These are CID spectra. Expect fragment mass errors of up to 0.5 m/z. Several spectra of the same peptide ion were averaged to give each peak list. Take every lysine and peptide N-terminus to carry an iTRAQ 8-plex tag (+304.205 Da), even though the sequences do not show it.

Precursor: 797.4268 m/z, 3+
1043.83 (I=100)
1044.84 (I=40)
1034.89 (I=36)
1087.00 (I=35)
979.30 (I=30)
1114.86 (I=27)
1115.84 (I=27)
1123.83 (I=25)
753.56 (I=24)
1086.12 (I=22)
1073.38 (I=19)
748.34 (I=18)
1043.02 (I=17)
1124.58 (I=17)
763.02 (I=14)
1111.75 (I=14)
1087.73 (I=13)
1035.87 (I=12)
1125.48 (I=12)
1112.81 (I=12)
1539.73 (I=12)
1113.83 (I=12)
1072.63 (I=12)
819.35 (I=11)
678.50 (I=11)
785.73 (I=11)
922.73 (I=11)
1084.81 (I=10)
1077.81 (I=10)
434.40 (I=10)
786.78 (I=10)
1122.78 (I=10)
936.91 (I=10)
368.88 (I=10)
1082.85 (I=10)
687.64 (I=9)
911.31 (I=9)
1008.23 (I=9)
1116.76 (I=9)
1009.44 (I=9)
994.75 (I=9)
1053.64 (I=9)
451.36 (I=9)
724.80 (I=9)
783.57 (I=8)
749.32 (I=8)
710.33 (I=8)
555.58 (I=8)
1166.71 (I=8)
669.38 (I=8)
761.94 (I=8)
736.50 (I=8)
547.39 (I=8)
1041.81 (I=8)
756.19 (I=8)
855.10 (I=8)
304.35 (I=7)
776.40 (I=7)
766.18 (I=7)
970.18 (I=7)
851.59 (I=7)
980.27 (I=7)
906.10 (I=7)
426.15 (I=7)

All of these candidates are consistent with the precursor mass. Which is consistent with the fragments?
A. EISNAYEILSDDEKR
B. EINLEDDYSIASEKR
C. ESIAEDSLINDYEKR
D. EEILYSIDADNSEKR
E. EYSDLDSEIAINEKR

EISNAYEILSDDEKR (A).

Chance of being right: 0.99
Fragment ions: {"y2 2+": 304.35, "y3 2+": 368.88, "y4 2+": 426.15, "b1": 434.40, "b9 2+": 669.38, "y3": 736.50, "b4": 748.34, "b4 M+1": 749.32, "b5": 819.35, "y4": 851.59, "y13 2+": 922.73, "y14-H2O 2+": 970.18, "y14 2+": 979.30, "y6": 1053.64, "y7": 1166.71, "b11": 1539.73}